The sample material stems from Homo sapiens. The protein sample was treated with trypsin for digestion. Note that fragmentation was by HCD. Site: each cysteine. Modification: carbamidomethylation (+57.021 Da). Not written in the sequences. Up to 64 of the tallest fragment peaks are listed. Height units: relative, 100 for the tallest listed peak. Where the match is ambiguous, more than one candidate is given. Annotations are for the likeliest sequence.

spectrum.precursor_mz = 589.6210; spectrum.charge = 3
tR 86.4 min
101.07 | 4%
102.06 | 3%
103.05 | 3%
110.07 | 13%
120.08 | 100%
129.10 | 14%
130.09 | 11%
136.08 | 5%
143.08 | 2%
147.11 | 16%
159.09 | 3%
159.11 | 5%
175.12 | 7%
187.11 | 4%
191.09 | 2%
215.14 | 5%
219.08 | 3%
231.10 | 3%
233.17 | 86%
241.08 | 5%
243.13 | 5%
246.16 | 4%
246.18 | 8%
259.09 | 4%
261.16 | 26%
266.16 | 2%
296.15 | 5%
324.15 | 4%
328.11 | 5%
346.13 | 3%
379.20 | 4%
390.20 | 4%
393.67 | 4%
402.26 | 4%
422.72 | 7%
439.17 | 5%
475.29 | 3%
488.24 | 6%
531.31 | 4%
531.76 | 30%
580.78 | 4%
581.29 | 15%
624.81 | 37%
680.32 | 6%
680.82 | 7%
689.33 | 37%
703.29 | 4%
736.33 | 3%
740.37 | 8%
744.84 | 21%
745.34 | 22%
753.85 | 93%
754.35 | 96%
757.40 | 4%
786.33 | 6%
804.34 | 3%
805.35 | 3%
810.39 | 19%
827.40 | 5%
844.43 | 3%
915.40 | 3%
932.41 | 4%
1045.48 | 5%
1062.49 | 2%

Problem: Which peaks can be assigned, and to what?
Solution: y(1) +R at 175.12 | y(2) +A at 246.16 | y(3) +R at 402.26 | y(4) +E at 531.31 | y(4)++ at 266.16 | y(6) +PE at 757.40 | y(6)++ at 379.20 | y(7) +S at 844.43 | y(7)++ at 422.72 | y(8)++ +M at 488.24 | y(9)++ +S at 531.76 | y(10)++ +V at 581.29 | y(11)++ +S at 624.81 | y(12)++ +E at 689.33 | y(13)++ +E at 753.85 | y(14)++ +L at 810.39 | b(2) +FL at 261.16 | b(3) +E at 390.20 | y(6)-NH3 at 740.37 | y(7)-NH3 at 827.40 | y(9)-NH3 at 1045.48 | y(12)-H2O++ at 680.32 | y(13)-H2O++ at 744.84 | a(2) at 233.17 | internal SV-CO at 159.11 | internal SV at 187.11 | internal SM-CO at 191.09 | internal LE-CO at 215.14 | internal SM at 219.08 | internal EE-CO at 231.10 | internal EE-H2O at 241.08 | internal LE at 243.13 | internal EE at 259.09 | internal EES-H2O at 328.11 | internal EES at 346.13 | imm E at 102.06 | imm F at 120.08 | y(12)-H2O++ isotope at 680.82 | y(13)-H2O++ isotope at 745.34 | y(13)++ isotope at 754.35

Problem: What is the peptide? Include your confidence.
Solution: {"FLEESVSMSPEERAR": "99%"}

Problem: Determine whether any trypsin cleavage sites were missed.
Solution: The missed-cleavage count is 1, with no cut after R13.

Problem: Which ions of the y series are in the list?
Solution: y1, y2, y3, y4, y6, y7, y8, y9, y10, y11, y12, y13 and y14.

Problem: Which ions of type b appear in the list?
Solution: b2 and b3.